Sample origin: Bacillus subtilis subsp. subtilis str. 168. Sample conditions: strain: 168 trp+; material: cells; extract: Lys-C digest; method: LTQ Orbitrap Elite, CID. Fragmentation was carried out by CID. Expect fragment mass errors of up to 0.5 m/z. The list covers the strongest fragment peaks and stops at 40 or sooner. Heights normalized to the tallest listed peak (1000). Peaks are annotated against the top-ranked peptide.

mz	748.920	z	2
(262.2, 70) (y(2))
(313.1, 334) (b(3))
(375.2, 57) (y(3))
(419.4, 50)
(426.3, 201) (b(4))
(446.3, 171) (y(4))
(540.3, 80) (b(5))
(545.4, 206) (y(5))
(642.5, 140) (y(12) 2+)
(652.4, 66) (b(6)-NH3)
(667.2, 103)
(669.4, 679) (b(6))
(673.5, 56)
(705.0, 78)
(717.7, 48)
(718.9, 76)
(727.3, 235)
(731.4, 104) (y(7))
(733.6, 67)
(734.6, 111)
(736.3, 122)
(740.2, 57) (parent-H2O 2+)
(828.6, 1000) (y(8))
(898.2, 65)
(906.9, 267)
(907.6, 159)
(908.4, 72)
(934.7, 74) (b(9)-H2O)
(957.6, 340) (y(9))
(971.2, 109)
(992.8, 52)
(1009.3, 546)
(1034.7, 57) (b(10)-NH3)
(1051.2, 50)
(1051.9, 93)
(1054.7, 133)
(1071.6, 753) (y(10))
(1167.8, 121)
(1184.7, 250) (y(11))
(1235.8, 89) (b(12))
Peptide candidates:
  [Carbamyl]-GIVLNEPSVVALDK (medium)